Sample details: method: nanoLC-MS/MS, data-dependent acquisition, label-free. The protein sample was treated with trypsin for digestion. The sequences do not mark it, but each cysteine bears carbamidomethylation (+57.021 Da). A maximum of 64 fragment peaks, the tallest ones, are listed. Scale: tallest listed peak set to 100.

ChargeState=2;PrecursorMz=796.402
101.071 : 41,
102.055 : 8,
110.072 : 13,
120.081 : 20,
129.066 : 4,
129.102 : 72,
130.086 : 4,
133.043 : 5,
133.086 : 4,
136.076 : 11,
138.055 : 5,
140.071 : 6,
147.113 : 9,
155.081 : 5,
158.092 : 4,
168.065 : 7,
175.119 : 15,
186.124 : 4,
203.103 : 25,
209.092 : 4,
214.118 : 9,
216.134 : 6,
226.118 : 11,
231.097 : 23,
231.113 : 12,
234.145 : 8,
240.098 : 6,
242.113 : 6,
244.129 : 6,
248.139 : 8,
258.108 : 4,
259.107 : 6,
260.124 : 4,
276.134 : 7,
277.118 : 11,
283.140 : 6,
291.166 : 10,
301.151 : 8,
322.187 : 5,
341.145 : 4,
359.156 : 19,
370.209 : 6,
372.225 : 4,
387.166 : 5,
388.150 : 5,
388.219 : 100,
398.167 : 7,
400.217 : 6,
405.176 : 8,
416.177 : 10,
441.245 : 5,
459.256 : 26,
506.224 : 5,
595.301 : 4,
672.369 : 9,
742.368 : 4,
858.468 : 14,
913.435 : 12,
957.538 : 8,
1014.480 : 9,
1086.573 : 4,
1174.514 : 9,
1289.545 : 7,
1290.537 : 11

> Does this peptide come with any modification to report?
None to report.

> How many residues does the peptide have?
Its length is 15 residues.

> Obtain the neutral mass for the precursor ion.
1590.789 Da. Working: subtract the proton mass 1.00728 from the m/z, then multiply by 2.

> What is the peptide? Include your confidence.
TEQFEVSVNVAPGSK
Est. probability: 0.99

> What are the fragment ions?
101.071 -> imm. Q, 102.055 -> imm. E, 120.081 -> imm. F, 129.102 -> y1-H2O, 130.086 -> y1-NH3, 147.113 -> y1, 155.081 -> internal-PG, 186.124 -> internal-VN-CO, 203.103 -> a2, 214.118 -> internal-VN, 216.134 -> y2-H2O, 226.118 -> internal-APG, 231.097 -> b2, 234.145 -> y2, 240.098 -> internal-EQ-H2O, 242.113 -> internal-PGS, 248.139 -> internal-QF-CO, 258.108 -> internal-EQ, 259.107 -> internal-FE-H2O, 276.134 -> internal-QF, 277.118 -> internal-FE, 283.140 -> internal-SVN-H2O, 291.166 -> y3, 301.151 -> internal-SVN, 341.145 -> b3-H2O, 359.156 -> b3, 370.209 -> y4-H2O, 387.166 -> internal-EQF-H2O, 388.219 -> y4, 400.217 -> internal-VSVN, 405.176 -> internal-EQF, 441.245 -> y5-H2O, 459.256 -> y5, 506.224 -> b4, 672.369 -> y7, 858.468 -> y9, 957.538 -> y10, 1086.573 -> y11

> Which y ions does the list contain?
y1, y2, y3, y4, y5, y7, y9, y10 and y11.

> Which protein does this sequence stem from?
Inter alpha-trypsin inhibitor, heavy chain 4 (Itih4, F7EYF5), residues 125 to 139.

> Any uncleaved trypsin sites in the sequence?
It has none.

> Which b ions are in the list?
b2, b3 and b4.